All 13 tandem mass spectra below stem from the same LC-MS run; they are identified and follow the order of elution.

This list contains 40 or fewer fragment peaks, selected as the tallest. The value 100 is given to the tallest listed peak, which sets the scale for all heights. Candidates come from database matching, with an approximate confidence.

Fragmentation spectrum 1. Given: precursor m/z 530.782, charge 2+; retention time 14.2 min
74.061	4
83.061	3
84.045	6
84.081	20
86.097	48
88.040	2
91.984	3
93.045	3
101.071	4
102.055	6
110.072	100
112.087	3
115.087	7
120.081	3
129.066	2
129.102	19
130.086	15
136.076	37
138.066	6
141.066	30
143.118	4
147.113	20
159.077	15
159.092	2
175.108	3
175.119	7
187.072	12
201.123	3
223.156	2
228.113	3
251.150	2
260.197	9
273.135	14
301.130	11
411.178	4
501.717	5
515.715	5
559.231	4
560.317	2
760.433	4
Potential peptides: {"HYQLSSLGR": "90%"}
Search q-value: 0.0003; Species: Vibrio anguillarum
Assignments:
175.119,y1
760.433,y7
301.130,b2
411.178,b3-H2O
273.135,a2
201.123,internal-LS
84.045,imm. Q-NH3
86.097,imm. L/I
101.071,imm. Q
110.072,imm. H
112.087,imm. R-NH3
136.076,imm. Y

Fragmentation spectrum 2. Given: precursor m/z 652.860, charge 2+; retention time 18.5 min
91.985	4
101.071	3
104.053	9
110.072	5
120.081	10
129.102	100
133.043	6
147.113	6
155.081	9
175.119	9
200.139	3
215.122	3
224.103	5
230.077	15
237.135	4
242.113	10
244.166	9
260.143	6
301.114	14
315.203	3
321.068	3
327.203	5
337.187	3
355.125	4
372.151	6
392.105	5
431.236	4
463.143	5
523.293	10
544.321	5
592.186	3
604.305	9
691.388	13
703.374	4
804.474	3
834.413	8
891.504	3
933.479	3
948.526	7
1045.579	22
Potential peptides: {"MKPGSIFINAAR": "99%"}
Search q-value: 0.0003
Assignments:
175.119,y1
431.236,y4
544.321,y5
691.388,y6
804.474,y7
891.504,y8
948.526,y9
1045.579,y10
523.293,y10++
260.143,b2
224.103,internal-PGS-H2O
242.113,internal-PGS
104.053,imm. M
120.081,imm. F
Further peaks fit a co-eluting peptide: DNAAVMVGSEVGR, charge 2, m/z 652.82; its peaks: b2 230.077, b3 301.114, b4 372.151, y6 604.305, y7 703.374, y8 834.413, y9 933.479

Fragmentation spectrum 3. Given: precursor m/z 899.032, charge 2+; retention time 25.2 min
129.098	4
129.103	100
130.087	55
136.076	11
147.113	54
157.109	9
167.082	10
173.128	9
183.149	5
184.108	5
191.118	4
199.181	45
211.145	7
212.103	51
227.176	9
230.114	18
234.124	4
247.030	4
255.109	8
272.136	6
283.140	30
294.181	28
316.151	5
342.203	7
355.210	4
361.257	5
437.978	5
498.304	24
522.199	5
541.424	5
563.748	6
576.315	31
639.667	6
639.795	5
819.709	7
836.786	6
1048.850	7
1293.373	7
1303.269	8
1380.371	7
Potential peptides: {"LIDRPIRPLFPNAFK": "90%"}
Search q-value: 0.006; Species: Vibrio anguillarum
Assignments:
147.113,y1
294.181,y2
576.315,y5
227.176,b2
342.203,b3
498.304,b4
129.103,y1-H2O
130.087,y1-NH3
199.181,a2
183.149,internal-PI-CO
184.108,internal-PN-CO
211.145,internal-PI
212.103,internal-PN
272.136,internal-DR
283.140,internal-PNA

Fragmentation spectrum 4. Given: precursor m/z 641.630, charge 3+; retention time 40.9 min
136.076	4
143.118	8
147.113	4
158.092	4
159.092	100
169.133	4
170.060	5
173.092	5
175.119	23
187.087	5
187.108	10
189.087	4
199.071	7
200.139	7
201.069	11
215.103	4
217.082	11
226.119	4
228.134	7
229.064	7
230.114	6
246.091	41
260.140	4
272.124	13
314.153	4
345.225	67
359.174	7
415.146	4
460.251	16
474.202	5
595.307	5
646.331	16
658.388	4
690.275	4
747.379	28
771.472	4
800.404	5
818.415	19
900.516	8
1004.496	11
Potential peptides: {"MNIDTDTQWATWDGIR": "99%"}
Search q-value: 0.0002; Species: Vibrio anguillarum
Assignments:
175.119,y1
345.225,y3
460.251,y4
646.331,y5
747.379,y6
818.415,y7
1004.496,y8
246.091,b2
359.174,b3
474.202,b4
690.275,b6
158.092,y1-NH3
800.404,y7-H2O
229.064,b2-NH3
173.092,internal-AT
189.087,internal-DT-CO
199.071,internal-DT-H2O
200.139,internal-NI-CO
217.082,internal-DT
228.134,internal-NI
230.114,internal-TQ
159.092,imm. W

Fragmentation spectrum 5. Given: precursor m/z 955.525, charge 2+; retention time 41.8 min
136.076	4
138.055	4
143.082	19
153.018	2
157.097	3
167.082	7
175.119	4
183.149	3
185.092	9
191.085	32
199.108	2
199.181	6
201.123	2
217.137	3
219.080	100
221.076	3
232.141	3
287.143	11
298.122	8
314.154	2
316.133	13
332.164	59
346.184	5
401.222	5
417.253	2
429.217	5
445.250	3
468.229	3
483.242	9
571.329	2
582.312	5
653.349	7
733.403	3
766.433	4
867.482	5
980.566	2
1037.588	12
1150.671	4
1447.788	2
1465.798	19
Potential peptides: {"SMIIPSMIGLTIAVHNGR": "99%"}
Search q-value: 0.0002; Species: Vibrio anguillarum
Assignments:
175.119,y1
232.141,y2
346.184,y3
483.242,y4
582.312,y5
653.349,y6
766.433,y7
867.482,y8
980.566,y9
1037.588,y10
1150.671,y11
1465.798,y14
733.403,y14++
219.080,b2
332.164,b3
445.250,b4
1447.788,y14-H2O
314.154,b3-H2O
191.085,a2
417.253,a4
157.097,internal-PS-CO
167.082,internal-PS-H2O
185.092,internal-PS
298.122,internal-PSM-H2O
316.133,internal-PSM
429.217,internal-IPSM

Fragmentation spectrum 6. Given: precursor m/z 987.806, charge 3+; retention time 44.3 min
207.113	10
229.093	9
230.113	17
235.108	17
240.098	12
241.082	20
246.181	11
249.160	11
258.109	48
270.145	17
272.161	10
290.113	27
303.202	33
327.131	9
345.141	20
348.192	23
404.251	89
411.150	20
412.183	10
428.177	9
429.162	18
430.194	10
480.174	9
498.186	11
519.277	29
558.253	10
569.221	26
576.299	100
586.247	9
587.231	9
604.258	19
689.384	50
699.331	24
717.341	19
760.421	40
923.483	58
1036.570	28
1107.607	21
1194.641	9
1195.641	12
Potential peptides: {"QESTSAITDNNADGYSLSAIYAIGDTGVK": "99%"}
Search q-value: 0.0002; Species: Vibrio anguillarum
Assignments:
246.181,y2
303.202,y3
404.251,y4
519.277,y5
576.299,y6
689.384,y7
760.421,y8
923.483,y9
1036.570,y10
1107.607,y11
1194.641,y12
258.109,b2
345.141,b3
604.258,b6
717.341,b7
240.098,b2-H2O
241.082,b2-NH3
327.131,b3-H2O
428.177,b4-H2O
429.162,b4-NH3
586.247,b6-H2O
587.231,b6-NH3
699.331,b7-H2O
230.113,a2
207.113,internal-YA-CO
229.093,internal-NN
235.108,internal-YA
272.161,internal-SAI
348.192,internal-AIY
1195.641,y12 13C

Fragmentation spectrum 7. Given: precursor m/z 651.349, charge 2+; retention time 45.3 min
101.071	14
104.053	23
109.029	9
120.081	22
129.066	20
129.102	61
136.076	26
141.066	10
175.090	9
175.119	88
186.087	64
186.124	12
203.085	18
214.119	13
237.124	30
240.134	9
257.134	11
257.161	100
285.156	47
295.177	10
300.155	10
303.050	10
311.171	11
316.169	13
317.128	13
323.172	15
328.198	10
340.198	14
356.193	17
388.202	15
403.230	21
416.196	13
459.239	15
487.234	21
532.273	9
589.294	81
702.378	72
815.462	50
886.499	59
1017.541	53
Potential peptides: {"AGGVMAILGELDR": "99%"}
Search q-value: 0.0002; Species: Vibrio anguillarum
Assignments:
175.119,y1
403.230,y3
532.273,y4
589.294,y5
702.378,y6
815.462,y7
886.499,y8
1017.541,y9
129.066,b2
186.087,b3
285.156,b4
416.196,b5
487.234,b6
101.071,a2
257.161,a4
388.202,a5
459.239,a6
175.090,internal-MA-CO
203.085,internal-MA
214.119,internal-GGV
300.155,internal-LGE
316.169,internal-MAI
104.053,imm. M

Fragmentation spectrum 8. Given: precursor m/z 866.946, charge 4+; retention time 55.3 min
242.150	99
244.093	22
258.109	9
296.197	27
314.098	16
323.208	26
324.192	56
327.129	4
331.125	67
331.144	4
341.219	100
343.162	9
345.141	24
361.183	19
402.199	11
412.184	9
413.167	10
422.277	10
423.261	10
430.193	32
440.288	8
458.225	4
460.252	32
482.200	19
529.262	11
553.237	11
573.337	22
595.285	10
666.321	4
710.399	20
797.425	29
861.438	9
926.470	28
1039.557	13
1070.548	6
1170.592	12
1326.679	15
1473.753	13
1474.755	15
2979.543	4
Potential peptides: {"QLVVSQDVSEQIASGEHAIFGVMIESHLVEGR": "90%"}
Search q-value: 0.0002
Assignments:
361.183,y3
460.252,y4
573.337,y5
710.399,y6
797.425,y7
926.470,y8
1039.557,y9
1170.592,y10
1473.753,y13
242.150,b2
341.219,b3
440.288,b4
1326.679,b12
323.208,b3-H2O
324.192,b3-NH3
422.277,b4-H2O
423.261,b4-NH3
244.093,internal-QD
258.109,internal-EQ
327.129,internal-SEQ-H2O
331.125,internal-SQD
343.162,internal-QDV
345.141,internal-SEQ
430.193,internal-VSQD
458.225,internal-SEQI
1474.755,y13 13C

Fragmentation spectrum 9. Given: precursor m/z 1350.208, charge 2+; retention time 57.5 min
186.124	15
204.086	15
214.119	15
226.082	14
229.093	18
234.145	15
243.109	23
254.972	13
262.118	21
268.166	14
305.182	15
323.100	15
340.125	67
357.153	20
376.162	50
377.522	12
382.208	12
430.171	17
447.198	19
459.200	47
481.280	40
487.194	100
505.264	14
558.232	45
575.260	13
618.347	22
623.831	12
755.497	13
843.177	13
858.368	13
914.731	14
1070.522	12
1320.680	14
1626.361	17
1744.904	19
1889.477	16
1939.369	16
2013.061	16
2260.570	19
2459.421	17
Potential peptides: {"QNNFALPAVNVVNTDSINAVLEAASK": "90%"}
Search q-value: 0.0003; Species: Vibrio anguillarum
Assignments:
234.145,y2
305.182,y3
505.264,y5
618.347,y6
1744.904,y17
243.109,b2
357.153,b3
575.260,b5
226.082,b2-NH3
340.125,b3-NH3
487.194,b4-NH3
558.232,b5-NH3
186.124,internal-VN-CO
214.119,internal-VN
229.093,internal-NN
262.118,internal-NF
268.166,internal-PAV
376.162,internal-NNF
382.208,internal-PAVN
447.198,internal-NNFA
481.280,internal-PAVNV

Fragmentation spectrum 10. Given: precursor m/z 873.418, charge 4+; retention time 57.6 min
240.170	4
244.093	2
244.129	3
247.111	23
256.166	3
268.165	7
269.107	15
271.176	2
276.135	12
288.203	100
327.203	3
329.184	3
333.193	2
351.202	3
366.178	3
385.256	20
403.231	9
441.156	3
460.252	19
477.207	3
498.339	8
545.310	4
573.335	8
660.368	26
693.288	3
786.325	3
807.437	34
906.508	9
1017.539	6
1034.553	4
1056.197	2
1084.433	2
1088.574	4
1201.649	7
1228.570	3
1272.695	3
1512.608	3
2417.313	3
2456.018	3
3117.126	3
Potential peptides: {"MHGDLHDFMNWQGPILTDSGGFQVFSLGDIR": "90%"}
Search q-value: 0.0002; Species: Vibrio anguillarum
Assignments:
288.203,y2
403.231,y3
460.252,y4
573.335,y5
660.368,y6
807.437,y7
906.508,y8
269.107,b2
441.156,b4
1084.433,b9
1512.608,b12
271.176,y2-NH3
1017.539,y9-NH3
268.165,internal-GPI
276.135,internal-FQ
366.178,internal-DLH

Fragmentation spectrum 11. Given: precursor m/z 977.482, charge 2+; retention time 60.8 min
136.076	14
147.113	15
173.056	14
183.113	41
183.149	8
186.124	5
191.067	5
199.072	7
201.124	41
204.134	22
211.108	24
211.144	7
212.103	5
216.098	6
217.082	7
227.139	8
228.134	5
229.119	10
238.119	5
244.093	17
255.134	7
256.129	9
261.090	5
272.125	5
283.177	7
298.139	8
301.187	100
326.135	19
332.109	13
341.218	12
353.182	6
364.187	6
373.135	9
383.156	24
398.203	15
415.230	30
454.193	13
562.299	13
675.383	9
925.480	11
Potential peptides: {"EVDGASEDLLSYLFNPGK": "90%"}
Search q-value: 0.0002; Species: Vibrio anguillarum
Assignments:
147.113,y1
204.134,y2
301.187,y3
415.230,y4
562.299,y5
675.383,y6
925.480,y8
229.119,b2
186.124,y2-H2O
283.177,y3-H2O
398.203,y4-NH3
211.108,b2-H2O
326.135,b3-H2O
383.156,b4-H2O
454.193,b5-H2O
201.124,a2
173.056,internal-DG
199.072,internal-SE-H2O
212.103,internal-NP
216.098,internal-GAS
217.082,internal-SE
244.093,internal-DGA
272.125,internal-VDG
332.109,internal-SED
364.187,internal-LSY
136.076,imm. Y

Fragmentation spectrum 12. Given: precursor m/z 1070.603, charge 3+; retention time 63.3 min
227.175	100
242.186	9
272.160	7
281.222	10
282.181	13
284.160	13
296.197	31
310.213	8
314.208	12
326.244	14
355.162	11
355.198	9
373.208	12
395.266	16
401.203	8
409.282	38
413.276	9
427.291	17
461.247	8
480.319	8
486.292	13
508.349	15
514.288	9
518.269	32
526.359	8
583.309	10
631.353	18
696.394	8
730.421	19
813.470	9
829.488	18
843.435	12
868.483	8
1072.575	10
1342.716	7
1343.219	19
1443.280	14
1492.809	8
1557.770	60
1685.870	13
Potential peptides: {"ILVTVATDLLASTLLKPAGEMGADVVIGSAQR": "90%"}
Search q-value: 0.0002; Species: Vibrio anguillarum
Assignments:
461.247,y4
518.269,y5
631.353,y6
730.421,y7
829.488,y8
1072.575,y11
1557.770,y16
1685.870,y17
843.435,y17++
1342.716,y27++
227.175,b2
326.244,b3
427.291,b4
526.359,b5
813.470,b8
409.282,b4-H2O
508.349,b5-H2O
242.186,internal-LK
272.160,internal-TVA
296.197,internal-LVT-H2O
314.208,internal-LVT
355.162,internal-PAGE
373.208,internal-TVAT
401.203,internal-ATDL
413.276,internal-LVTV
1343.219,y27++ 13C

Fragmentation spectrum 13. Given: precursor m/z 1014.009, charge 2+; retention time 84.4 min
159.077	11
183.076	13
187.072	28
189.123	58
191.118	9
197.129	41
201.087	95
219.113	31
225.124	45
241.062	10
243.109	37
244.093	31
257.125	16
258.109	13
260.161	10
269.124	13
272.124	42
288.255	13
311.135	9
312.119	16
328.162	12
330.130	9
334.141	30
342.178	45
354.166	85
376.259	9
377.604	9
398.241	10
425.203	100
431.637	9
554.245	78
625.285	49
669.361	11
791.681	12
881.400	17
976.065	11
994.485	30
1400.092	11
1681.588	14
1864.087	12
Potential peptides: {"(pyro)-QIEAEAQQIVNQVFADAGL": "99%"}
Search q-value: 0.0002; Species: Vibrio anguillarum
Assignments:
189.123,y2
260.161,y3
225.124,b2
354.166,b3
425.203,b4
554.245,b5
625.285,b6
881.400,b8
994.485,b9
197.129,a2
159.077,internal-AD-CO
183.076,internal-EA-H2O
187.072,internal-AD
191.118,internal-FA-CO
201.087,internal-EA
219.113,internal-FA
243.109,internal-NQ
244.093,internal-DAG
257.125,internal-QQ
258.109,internal-ADA
272.124,internal-AEA
312.119,internal-EAE-H2O
328.162,internal-AQQ
330.130,internal-EAE
334.141,internal-FAD
342.178,internal-VNQ

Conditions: The origin of the sample is Vibrio anguillarum. Cultures in LB with 2% salt (LBs20) at 25°C harvested at several OD600 values or grown in M9va with salmon serum; pellet and secretome separated, bead homogenization, TCA precipitation, trypsin digestion, nanoLC-MS/MS on Ultimate 3000 with Q Exactive. Digested with trypsin. Instrument: Q Exactive (fragmentation by HCD).